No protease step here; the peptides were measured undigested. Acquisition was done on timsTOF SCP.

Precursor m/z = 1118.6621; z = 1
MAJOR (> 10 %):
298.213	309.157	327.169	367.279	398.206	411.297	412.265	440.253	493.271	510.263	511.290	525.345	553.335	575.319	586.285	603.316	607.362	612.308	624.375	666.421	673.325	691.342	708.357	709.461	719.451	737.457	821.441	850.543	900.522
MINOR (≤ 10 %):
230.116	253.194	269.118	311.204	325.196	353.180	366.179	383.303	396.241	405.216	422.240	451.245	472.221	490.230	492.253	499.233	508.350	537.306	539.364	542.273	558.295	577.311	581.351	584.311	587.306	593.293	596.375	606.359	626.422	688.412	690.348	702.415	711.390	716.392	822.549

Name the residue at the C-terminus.
Serine, S.

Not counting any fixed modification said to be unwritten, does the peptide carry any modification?
Nope.

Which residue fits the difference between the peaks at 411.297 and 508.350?
A residue mass of 97.053, that of proline (P), matches the observed gap of 97.053.

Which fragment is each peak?
298.21 [b3], 309.16 [int. PTQ-18], 327.17 [int. PTQ], 383.30 [a4], 405.22 [int. QIY], 411.30 [b4], 440.25 [int. LPTQ], 492.25 [y4-18], 508.35 [b5], 593.29 [y5-18], 603.32 [int. PTQIY], 690.35 [y6-18], 708.36 [y6], 709.46 [a7], 719.45 [b7-18], 737.46 [b7], 821.44 [y7], 822.55 [a8], 850.54 [b8]

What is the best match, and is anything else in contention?
ALLLPTQIYS
Certainty: 0.99

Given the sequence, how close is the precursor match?
The calculated value is m/z 1118.6456, and the resulting error is +14.8 ppm.

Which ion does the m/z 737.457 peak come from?
m/z 737.457 is b7: the first 7 residues (ALLLPTQ), charge 1+.

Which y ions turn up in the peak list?
y6 and y7.

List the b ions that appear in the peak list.
b3, b4, b5, b7 and b8.